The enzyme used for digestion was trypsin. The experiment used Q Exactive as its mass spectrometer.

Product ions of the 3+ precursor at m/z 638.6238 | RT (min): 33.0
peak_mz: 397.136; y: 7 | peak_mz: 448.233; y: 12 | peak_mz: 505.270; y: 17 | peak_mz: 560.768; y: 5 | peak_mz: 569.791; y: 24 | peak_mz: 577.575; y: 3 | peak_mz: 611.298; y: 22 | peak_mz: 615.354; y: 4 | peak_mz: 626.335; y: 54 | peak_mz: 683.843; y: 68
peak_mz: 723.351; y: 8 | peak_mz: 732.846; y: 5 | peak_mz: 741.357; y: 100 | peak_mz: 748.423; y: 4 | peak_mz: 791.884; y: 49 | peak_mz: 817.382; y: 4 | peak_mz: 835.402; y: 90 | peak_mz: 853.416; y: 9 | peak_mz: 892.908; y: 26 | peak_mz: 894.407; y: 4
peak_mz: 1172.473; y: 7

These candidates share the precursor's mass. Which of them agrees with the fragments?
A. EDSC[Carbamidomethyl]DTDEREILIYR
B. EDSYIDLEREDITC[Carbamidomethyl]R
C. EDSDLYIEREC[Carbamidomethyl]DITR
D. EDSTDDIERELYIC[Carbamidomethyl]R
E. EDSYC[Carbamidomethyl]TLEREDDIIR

Best fit: D
Ion types: b and y; matched: 3 for A, 3 for B, 3 for C, 11 for D and 3 for E.

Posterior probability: 0.99
Identified fragments: 741.357 y11++; 835.402 y13++; 683.843 y10++; 626.335 y9++; 791.884 y12++; 892.908 y14++; 569.791 y8++; 611.298 y4; 505.270 y7++; 448.233 y3; 853.416 y6; 1172.473 b10-H2O; 732.846 y11-NH3++